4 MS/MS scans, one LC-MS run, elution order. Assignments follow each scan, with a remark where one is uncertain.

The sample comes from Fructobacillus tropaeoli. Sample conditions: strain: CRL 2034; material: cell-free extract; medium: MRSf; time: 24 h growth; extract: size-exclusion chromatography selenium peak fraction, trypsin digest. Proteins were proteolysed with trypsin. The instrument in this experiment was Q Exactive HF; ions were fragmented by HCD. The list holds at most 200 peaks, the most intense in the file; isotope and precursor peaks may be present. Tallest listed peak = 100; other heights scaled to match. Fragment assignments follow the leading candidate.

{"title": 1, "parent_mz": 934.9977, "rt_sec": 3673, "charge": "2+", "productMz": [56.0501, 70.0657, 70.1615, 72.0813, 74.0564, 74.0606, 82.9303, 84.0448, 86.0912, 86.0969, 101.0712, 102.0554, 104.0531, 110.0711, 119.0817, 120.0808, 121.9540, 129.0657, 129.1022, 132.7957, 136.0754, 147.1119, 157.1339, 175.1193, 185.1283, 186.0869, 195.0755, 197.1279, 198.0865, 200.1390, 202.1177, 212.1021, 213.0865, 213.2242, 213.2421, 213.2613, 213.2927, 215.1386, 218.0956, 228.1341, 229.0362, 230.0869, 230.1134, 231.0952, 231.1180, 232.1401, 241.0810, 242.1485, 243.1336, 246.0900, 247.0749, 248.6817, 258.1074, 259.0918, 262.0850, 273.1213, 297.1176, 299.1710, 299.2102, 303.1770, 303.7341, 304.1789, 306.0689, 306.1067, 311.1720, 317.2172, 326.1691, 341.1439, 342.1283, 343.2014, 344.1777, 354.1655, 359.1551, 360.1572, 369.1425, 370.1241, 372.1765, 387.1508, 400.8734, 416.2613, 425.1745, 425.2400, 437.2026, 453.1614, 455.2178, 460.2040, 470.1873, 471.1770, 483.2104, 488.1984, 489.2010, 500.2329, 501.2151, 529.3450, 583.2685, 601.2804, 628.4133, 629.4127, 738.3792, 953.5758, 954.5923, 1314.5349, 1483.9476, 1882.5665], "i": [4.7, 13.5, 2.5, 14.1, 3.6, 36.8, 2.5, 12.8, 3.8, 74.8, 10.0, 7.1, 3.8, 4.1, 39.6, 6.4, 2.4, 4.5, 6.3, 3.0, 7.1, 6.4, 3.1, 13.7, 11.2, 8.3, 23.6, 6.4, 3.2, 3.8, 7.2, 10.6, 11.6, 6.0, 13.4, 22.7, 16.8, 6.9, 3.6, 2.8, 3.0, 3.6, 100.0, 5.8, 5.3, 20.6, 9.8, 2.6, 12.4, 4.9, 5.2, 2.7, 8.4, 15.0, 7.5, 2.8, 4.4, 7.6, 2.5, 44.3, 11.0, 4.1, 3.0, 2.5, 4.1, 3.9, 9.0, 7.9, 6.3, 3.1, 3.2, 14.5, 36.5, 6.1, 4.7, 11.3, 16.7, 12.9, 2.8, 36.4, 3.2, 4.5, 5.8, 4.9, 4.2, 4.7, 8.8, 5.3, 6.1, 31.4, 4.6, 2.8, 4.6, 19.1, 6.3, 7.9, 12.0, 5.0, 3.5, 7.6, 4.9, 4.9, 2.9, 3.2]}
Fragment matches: 175.1193 (y1 +R), 232.1401 (y2 +G), 303.1770 (y3 +A), 416.2613 (y4 +I), 529.3450 (y5 +I), 628.4133 (y6 +V), 953.5758 (y9 +PVE), 230.1134 (b2 +TQ), 359.1551 (b3 +E), 488.1984 (b4 +E), 601.2804 (b5 +L), 212.1021 (b2-H2O), 213.0865 (b2-NH3), 341.1439 (b3-H2O), 342.1283 (b3-NH3), 470.1873 (b4-H2O), 583.2685 (b5-H2O), 74.0606 (a1), 202.1177 (a2), 460.2040 (a4), 129.0657 (AG internal), 157.1339 (IA-CO internal), 185.1283 (IA internal), 186.0869 (AN internal), 197.1279 (PV internal), 215.1386 (EL-CO internal), 231.0952 (EE-CO internal), 241.0810 (EE-H2O internal), 242.1485 (IAG internal), 243.1336 (EL internal), 258.1074 (QE internal), 259.0918 (EE internal), 311.1720 (NPV internal), 326.1691 (PVE internal), 354.1655 (EEL-H2O internal), 369.1425 (QEE-H2O internal), 372.1765 (EEL internal), 387.1508 (QEE internal), 425.2400 (PVEV internal), 500.2329 (QEEL internal), 501.2151 (EELE internal), 70.0657 (Imm-P), 72.0813 (Imm-V), 84.0448 (Imm-E-H2O), 86.0969 (Imm-L/I), 101.0712 (Imm-Q), 102.0554 (Imm-E), 231.1180 (b2 isotope), 304.1789 (y3 isotope), 360.1572 (b3 isotope), 489.2010 (b4 isotope), 629.4127 (y6 isotope)
Sequence: TQEELEANPVEVIIAGR as its M+1 isotope (98%)
Precursor neutral mass: 1867.981 Da (M+1 peak)

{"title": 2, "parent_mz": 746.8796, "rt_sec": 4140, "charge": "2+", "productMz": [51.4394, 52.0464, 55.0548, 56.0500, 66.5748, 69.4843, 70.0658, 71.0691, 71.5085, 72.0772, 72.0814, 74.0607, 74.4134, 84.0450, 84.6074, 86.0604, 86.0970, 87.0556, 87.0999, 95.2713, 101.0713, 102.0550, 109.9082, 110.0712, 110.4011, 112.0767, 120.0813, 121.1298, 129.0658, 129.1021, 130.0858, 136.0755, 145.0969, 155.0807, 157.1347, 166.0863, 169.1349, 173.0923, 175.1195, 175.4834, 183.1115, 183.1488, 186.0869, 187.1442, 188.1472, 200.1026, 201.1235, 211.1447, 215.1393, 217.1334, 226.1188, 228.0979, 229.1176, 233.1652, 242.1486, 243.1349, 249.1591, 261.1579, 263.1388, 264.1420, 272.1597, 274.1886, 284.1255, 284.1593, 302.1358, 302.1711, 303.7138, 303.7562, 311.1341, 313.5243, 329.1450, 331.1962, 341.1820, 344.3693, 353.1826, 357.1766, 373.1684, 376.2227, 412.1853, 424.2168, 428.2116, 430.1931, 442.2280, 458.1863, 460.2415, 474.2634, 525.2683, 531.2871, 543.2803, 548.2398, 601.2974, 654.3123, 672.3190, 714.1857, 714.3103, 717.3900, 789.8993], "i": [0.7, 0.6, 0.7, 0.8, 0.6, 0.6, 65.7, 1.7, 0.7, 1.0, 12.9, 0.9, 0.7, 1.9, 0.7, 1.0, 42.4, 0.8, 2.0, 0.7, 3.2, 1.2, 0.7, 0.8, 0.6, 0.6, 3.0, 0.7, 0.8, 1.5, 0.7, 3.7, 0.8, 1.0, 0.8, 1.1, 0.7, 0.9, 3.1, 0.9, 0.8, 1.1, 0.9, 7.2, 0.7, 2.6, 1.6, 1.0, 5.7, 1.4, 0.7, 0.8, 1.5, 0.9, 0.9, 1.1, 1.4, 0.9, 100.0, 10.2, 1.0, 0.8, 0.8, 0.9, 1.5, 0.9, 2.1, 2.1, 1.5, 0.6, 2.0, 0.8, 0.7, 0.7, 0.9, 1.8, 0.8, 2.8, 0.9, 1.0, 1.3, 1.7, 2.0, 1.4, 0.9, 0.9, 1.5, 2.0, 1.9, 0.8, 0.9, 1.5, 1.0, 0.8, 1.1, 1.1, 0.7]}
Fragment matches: 166.0863 (y1 +F), 263.1388 (y2 +P), 376.2227 (y3 +L), 215.1393 (b2 +TL), 302.1711 (b3 +S), 460.2415 (b5 +SA), 284.1593 (b3-H2O), 442.2280 (b5-H2O), 543.2803 (b6-H2O), 672.3190 (b7-H2O), 74.0607 (a1), 187.1442 (a2), 145.0969 (AT-CO internal), 155.0807 (AT-H2O internal), 173.0923 (AT internal), 183.1115 (LS-H2O internal), 183.1488 (LP-CO internal), 200.1026 (AQ internal), 201.1235 (LS internal), 211.1447 (LP internal), 229.1176 (ID internal), 242.1486 (QI internal), 284.1255 (ATE-H2O internal), 302.1358 (ATE internal), 311.1341 (EAQ-H2O internal), 329.1450 (EAQ internal), 357.1766 (QID internal), 428.2116 (AQID internal), 430.1931 (TEAQ internal), 70.0658 (Imm-P), 84.0450 (Imm-E-H2O), 86.0970 (Imm-L/I), 101.0713 (Imm-Q), 102.0550 (Imm-E), 120.0813 (Imm-F), 71.0691 (Imm-P isotope), 87.0999 (Imm-L/I isotope), 188.1472 (a2 isotope), 264.1420 (y2 isotope)
Sequence: TLSSATEAQIDLPF (50%)
Precursor neutral mass: 1491.745 Da

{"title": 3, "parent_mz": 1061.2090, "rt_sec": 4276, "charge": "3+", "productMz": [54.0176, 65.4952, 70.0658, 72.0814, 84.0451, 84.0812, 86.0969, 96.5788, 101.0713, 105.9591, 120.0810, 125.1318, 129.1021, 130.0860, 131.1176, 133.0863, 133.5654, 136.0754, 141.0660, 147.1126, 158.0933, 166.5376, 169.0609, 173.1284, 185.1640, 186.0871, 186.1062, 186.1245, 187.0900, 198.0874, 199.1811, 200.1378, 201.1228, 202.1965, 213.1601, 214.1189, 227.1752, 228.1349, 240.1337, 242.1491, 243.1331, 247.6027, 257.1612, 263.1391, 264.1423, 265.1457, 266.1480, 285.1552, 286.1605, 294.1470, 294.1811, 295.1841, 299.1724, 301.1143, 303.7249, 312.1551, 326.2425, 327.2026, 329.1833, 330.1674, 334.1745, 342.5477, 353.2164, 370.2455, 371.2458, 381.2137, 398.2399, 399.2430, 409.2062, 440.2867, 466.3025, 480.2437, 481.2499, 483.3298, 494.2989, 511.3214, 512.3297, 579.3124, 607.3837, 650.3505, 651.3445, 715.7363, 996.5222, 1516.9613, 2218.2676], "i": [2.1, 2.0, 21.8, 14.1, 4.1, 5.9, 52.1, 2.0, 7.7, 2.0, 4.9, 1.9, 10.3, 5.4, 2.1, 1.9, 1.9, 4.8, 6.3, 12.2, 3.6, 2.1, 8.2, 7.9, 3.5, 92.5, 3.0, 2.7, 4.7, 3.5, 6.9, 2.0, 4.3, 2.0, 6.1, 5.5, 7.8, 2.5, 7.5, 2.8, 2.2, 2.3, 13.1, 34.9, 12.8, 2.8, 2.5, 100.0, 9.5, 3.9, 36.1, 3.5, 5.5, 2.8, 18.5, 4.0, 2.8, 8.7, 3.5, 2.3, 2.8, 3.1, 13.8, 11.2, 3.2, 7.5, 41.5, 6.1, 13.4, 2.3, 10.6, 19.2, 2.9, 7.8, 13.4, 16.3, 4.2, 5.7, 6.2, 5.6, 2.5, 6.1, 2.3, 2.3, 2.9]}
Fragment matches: 147.1126 (y1 +K), 294.1811 (y2 +F), 409.2062 (y3 +D), 480.2437 (y4 +A), 579.3124 (y5 +V), 650.3505 (y6 +A), 186.0871 (b2 +AN), 285.1552 (b3 +V), 398.2399 (b4 +L), 511.3214 (b5 +L), 129.1021 (y1-H2O), 130.0860 (y1-NH3), 169.0609 (b2-NH3), 381.2137 (b4-NH3), 494.2989 (b5-NH3), 607.3837 (b6-NH3), 158.0933 (a2), 257.1612 (a3), 370.2455 (a4), 483.3298 (a5), 173.1284 (SI-CO internal), 185.1640 (VL-CO internal), 186.1245 (NV-CO internal), 199.1811 (LL-CO internal), 200.1378 (LN-CO internal), 201.1228 (SI internal), 213.1601 (VL internal), 214.1189 (NV internal), 227.1752 (LL internal), 228.1349 (LN internal), 242.1491 (IQ internal), 243.1331 (LE internal), 301.1143 (NDA internal), 312.1551 (LES-H2O internal), 326.2425 (VLL internal), 327.2026 (NVL internal), 329.1833 (SIQ internal), 330.1674 (LES internal), 440.2867 (NVLL internal), 70.0658 (Imm-P), 72.0814 (Imm-V), 84.0451 (Imm-E-H2O), 84.0812 (Imm-K-NH3), 86.0969 (Imm-L/I), 101.0713 (Imm-Q), 120.0810 (Imm-F), 187.0900 (b2 isotope), 286.1605 (b3 isotope), 295.1841 (y2 isotope), 371.2458 (a4 isotope), 399.2430 (b4 isotope), 481.2499 (y4 isotope), 512.3297 (b5 isotope)
Sequence: ANVLLLDDPTNHLDLESIQSLNDAVADFK as its M+1 isotope (85%)
Precursor neutral mass: 3180.605 Da (M+1 peak)

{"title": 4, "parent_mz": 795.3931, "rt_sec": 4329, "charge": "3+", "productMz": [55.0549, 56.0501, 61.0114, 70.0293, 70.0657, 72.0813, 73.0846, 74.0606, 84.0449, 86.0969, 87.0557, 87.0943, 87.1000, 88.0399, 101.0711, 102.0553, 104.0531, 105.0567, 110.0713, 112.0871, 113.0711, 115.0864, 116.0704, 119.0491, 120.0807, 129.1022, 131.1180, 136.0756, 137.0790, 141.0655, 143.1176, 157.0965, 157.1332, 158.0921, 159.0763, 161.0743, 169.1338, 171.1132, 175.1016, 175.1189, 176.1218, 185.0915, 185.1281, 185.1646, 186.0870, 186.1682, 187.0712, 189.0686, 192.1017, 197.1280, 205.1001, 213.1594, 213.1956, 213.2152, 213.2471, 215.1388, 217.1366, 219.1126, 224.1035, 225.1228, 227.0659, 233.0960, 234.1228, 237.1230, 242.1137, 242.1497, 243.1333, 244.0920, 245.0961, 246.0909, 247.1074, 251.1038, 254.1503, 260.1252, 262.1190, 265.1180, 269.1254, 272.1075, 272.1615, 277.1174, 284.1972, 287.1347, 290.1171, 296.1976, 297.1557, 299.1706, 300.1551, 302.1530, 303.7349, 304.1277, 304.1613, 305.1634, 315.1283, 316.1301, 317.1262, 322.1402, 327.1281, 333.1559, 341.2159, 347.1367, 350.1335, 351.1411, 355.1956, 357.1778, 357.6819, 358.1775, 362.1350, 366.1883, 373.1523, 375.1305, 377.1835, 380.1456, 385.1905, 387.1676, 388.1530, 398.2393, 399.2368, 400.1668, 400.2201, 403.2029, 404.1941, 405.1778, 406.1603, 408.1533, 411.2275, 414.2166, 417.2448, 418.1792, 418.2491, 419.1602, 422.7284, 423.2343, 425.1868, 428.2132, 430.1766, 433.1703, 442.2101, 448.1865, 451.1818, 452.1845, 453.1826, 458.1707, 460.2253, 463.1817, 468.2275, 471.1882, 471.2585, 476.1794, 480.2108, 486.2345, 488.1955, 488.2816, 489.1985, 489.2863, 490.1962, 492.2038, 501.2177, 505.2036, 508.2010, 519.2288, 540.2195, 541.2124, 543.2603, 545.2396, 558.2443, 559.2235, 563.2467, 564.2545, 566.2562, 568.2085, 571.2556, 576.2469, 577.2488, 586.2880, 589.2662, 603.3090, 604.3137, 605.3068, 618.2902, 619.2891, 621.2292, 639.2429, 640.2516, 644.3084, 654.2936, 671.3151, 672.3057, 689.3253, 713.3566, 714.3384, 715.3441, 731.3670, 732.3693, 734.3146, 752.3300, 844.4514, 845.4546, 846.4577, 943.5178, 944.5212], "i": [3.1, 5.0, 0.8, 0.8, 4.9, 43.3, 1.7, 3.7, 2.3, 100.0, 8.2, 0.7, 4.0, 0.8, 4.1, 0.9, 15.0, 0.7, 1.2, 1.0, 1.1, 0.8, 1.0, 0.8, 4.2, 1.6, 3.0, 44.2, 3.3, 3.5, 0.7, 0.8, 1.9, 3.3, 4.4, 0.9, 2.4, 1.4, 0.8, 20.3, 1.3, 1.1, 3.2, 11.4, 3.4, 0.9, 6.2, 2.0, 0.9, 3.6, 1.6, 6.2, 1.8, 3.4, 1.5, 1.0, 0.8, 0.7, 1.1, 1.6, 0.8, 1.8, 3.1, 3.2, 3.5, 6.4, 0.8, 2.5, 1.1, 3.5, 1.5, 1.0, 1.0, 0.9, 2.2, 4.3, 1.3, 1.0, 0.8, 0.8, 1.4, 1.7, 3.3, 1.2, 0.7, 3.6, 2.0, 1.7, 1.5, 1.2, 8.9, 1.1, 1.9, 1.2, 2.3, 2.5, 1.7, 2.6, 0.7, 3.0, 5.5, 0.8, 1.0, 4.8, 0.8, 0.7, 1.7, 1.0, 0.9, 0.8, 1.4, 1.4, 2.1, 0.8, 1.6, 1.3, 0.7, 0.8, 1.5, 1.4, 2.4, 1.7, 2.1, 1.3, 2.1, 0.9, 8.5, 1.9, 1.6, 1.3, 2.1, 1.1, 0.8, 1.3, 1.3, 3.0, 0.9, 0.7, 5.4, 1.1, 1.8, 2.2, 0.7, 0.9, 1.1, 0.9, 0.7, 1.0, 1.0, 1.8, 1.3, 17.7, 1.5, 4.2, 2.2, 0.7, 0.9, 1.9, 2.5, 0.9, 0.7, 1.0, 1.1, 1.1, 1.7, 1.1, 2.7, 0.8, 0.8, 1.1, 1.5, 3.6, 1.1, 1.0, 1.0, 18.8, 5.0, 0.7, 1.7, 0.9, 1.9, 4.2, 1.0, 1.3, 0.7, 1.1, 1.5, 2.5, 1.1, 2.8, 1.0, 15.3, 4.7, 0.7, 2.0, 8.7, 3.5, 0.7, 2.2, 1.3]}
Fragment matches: 175.1189 (y1 +R), 304.1613 (y2 +E), 417.2448 (y3 +L), 488.2816 (y4 +A), 603.3090 (y5 +D), 731.3670 (y6 +Q), 366.1883 (y6++), 844.4514 (y7 +L), 422.7284 (y7++), 943.5178 (y8 +V), 187.0712 (b2 +AD), 350.1335 (b3 +Y), 451.1818 (b4 +T), 508.2010 (b5 +G), 639.2429 (b6 +M), 752.3300 (b7 +L), 158.0921 (y1-NH3), 287.1347 (y2-NH3), 399.2368 (y3-H2O), 400.2201 (y3-NH3), 471.2585 (y4-NH3), 586.2880 (y5-NH3), 713.3566 (y6-H2O), 714.3384 (y6-NH3), 357.1778 (y6-H2O++), 414.2166 (y7-NH3++), 433.1703 (b4-H2O), 490.1962 (b5-H2O), 621.2292 (b6-H2O), 734.3146 (b7-H2O), 159.0763 (a2), 322.1402 (a3), 480.2108 (a5), 143.1176 (LG-CO internal), 157.1332 (AL-CO internal), 161.0743 (GM-CO internal), 171.1132 (LG internal), 185.1281 (AL internal), 185.1646 (LV-CO internal), 186.0870 (NA internal), 189.0686 (GM internal), 205.1001 (TM-CO internal), 213.1594 (LV internal), 215.1388 (LE-CO internal), 225.1228 (LE-H2O internal), 233.0960 (TM internal), 237.1230 (YT-CO internal), 242.1137 (GTT-H2O internal), 242.1497 (LQ internal), 243.1333 (LE internal), 244.0920 (QD internal), 246.0909 (MN internal), 247.1074 (YT-H2O internal), 254.1503 (LGT-H2O internal), 260.1252 (GTT internal), 265.1180 (YT internal), 272.1075 (TGM-H2O internal), 272.1615 (LGT internal), 284.1972 (ALV internal), 290.1171 (TGM internal), 299.1706 (NAL internal), 300.1551 (DAL internal), 302.1530 (GML internal), 315.1283 (QDA internal), 317.1262 (MNA internal), 341.2159 (VLQ internal), 347.1367 (TMN internal), 362.1350 (DYT-H2O internal), 380.1456 (DYT internal), 398.2393 (NALV internal), 403.2029 (TGML internal), 428.2132 (LQDA internal), 448.1865 (TTMN internal), 453.1826 (YTGM internal), 72.0813 (Imm-V), 74.0606 (Imm-T), 84.0449 (Imm-E-H2O), 86.0969 (Imm-L/I), 87.0557 (Imm-N), 88.0399 (Imm-D), 101.0711 (Imm-Q), 102.0553 (Imm-E), 104.0531 (Imm-M), 112.0871 (Imm-R-NH3), 136.0756 (Imm-Y), 73.0846 (Imm-V isotope), 87.1000 (Imm-L/I isotope), 105.0567 (Imm-M isotope), 137.0790 (Imm-Y isotope), 176.1218 (y1 isotope), 186.1682 (LV-CO internal isotope), 245.0961 (QD internal isotope), 305.1634 (y2 isotope), 357.6819 (y6-H2O++ isotope), 418.2491 (y3 isotope), 423.2343 (y7++ isotope), 452.1845 (b4 isotope), 489.2863 (y4 isotope), 604.3137 (y5 isotope), 640.2516 (b6 isotope), 715.3441 (y6-NH3 isotope), 732.3693 (y6 isotope), 845.4546 (y7 isotope), 846.4577 (y7 2nd isotope), 944.5212 (y8 isotope)
Sequence: ADYTGMLGTTMNALVLQDALER as its M+1 isotope (98%)
Precursor neutral mass: 2383.157 Da (M+1 peak)